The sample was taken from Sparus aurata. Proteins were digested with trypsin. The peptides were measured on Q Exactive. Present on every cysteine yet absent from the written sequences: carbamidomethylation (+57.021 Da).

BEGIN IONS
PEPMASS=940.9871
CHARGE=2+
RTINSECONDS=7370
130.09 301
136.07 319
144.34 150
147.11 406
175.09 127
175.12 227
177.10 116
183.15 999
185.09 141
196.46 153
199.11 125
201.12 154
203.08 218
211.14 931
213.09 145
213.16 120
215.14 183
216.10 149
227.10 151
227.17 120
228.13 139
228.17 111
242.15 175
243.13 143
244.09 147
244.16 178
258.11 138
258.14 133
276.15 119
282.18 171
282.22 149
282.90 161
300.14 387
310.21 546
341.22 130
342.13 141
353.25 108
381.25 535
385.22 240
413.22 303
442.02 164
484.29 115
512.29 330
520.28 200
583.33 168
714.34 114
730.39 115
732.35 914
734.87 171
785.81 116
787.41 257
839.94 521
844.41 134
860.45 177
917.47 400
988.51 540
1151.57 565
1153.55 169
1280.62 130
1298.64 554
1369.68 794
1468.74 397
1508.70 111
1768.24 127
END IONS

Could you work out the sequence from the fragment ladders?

Converting the precursor at m/z 940.9871 (2+) to neutral mass gives 1879.960 Da.

y series (read from the C-terminus; start 19.018, water plus a proton):
y1 147.11: +128.09 = K
y2 276.15: +129.04 = E
y4 520.28: +244.13 = a gap that fits F + P, or L/I + M (order open)
y6 732.35: +212.07 = a gap that fits D + P (order open)
y7 860.45: +128.10 = K
y8 917.47: +57.02 = G
y9 988.51: +71.04 = A
y10 1151.57: +163.06 = Y
y11 1298.64: +147.07 = F
y12 1369.68: +71.04 = A
y13 1468.74: +99.06 = V
Last y ion to MH+: 412.23 = residues left unassigned

b series | from N-terminus | start H+ (1.007):
b2 203.08: +202.07 = a gap that fits A + M, or D + S (order open)
b3 300.14: +97.06 = P
b4 413.22: +113.08 = L/I
b5 512.29: +99.07 = V
b6 583.33: +71.04 = A
b7 730.39: +147.06 = F

Partial sequence: <gap 202.07>PLVAFYAGK<gap 212.07><gap 244.13>EK. Each L may be isoleucine.

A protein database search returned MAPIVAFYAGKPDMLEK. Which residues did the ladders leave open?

MA weighs 202.078, for the gap of 202.07.
PD weighs 212.080, for the gap of 212.07.
ML weighs 244.125, for the gap of 244.13.
Peptide mass: 1879.958 Da (calculated).

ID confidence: 99%
Labelled peaks:
mz,ion
147.11,y1
276.15,y2
520.28,y4
732.35,y6
860.45,y7
917.47,y8
988.51,y9
1151.57,y10
1298.64,y11
1369.68,y12
1468.74,y13
734.87,y13^2+
839.94,y15^2+
203.08,b2
300.14,b3
413.22,b4
512.29,b5
583.33,b6
730.39,b7
130.09,y1-NH3
258.14,y2-H2O
714.34,y6-H2O
175.09,a2
385.22,a4
484.29,a5
183.15,int PI-CO
185.09,int PD-CO
211.14,int PI
213.09,int PD
213.16,int IV
215.14,int LE-CO
243.13,int LE
282.18,int API
310.21,int PIV
381.25,int APIV
136.07,imm Y